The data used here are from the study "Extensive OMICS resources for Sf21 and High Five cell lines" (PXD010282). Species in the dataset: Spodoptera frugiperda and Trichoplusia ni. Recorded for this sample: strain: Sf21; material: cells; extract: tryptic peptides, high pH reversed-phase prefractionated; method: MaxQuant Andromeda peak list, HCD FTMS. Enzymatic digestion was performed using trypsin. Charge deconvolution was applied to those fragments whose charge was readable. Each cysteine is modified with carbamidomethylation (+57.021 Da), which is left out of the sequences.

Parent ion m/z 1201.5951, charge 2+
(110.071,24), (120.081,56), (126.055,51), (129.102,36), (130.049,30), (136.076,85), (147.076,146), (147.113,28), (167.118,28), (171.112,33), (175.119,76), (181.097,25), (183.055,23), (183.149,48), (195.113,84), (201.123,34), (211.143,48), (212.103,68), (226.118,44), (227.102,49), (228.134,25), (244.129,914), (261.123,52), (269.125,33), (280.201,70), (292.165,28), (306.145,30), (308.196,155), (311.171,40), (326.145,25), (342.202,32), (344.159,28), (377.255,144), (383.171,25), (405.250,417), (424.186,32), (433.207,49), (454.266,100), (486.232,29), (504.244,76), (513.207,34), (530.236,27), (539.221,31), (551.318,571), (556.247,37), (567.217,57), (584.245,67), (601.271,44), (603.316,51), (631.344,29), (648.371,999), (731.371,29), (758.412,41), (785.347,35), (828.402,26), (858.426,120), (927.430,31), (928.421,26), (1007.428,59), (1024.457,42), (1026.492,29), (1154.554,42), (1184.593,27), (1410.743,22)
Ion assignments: 147.08 y1 +Q; 244.13 y2 +P; 454.27 y4 +PL; 551.32 y5 +P; 648.37 y6 +P; 269.13 b3 +GPN; 383.17 b4 +N; 530.24 b5 +F; 601.27 b6 +A; 1024.46 b9 +PYY; 130.05 y1-NH3; 226.12 y2-H2O; 227.10 y2-NH3; 631.34 y6-NH3; 513.21 b5-NH3; 584.25 b6-NH3; 1007.43 b9-NH3; 167.12 internal PP-CO; 171.11 internal AV; 183.15 internal PL-CO; 195.11 internal PP; 211.14 internal PL; 212.10 internal PN; 228.13 internal VQ; 261.12 internal PY; 292.17 internal PPP; 306.15 internal YAA; 308.20 internal PPL; 326.15 internal PNN; 405.25 internal PPPL; 424.19 internal PYY; 433.21 internal PTYA; 504.24 internal PTYAA; 603.32 internal PTYAAV; 785.35 internal PYYPTY; 120.08 Imm-F; 136.08 Imm-Y
Best candidate: GPNNFAPYYPTYAAVQPPPLPQ
Confidence: fairly confident
Other candidates: n/a
Measured neutral mass: 2401.176 Da
Stretches of unproven order: G1-N3, P7-Y9, P10-Q16, P19-L20